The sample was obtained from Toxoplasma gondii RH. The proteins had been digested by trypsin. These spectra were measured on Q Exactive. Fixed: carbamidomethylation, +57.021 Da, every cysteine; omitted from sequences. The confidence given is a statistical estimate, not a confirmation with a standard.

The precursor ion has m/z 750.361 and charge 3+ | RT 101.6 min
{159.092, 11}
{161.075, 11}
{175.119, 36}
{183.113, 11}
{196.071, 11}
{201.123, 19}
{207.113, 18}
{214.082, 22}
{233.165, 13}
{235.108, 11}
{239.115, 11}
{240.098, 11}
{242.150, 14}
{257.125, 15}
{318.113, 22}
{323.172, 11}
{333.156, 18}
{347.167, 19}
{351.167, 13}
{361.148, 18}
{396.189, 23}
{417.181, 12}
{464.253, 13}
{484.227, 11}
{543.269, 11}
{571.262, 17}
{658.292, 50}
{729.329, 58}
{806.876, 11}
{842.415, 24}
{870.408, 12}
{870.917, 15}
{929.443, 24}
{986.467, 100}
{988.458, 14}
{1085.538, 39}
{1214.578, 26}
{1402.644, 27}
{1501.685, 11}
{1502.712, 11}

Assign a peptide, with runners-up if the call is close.
GSSFLQQVGMEVGSLASSHGDR, near certain

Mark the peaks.
175.119,y1
347.167,y3
484.227,y4
571.262,y5
658.292,y6
729.329,y7
842.415,y8
929.443,y9
986.467,y10
1085.538,y11
543.269,y11^2
1214.578,y12
1402.644,y14
806.876,y16-17^2
870.408,y17-18^2
214.082,b3-18
361.148,b4-18
183.113,internal SL-18
201.123,internal SL
207.113,internal SF-28
235.108,internal SF
242.150,internal LQ
257.125,internal QQ
318.113,internal GME
417.181,internal VGME
870.917,y17-18^2 iso1

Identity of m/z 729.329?
The peak at m/z 729.329 is y7: the last 7 residues (ASSHGDR), charge 1+.

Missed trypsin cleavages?
None.

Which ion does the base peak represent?
The signal at m/z 986.467 corresponds to y10, namely the last 10 residues (GSLASSHGDR), charge 1+.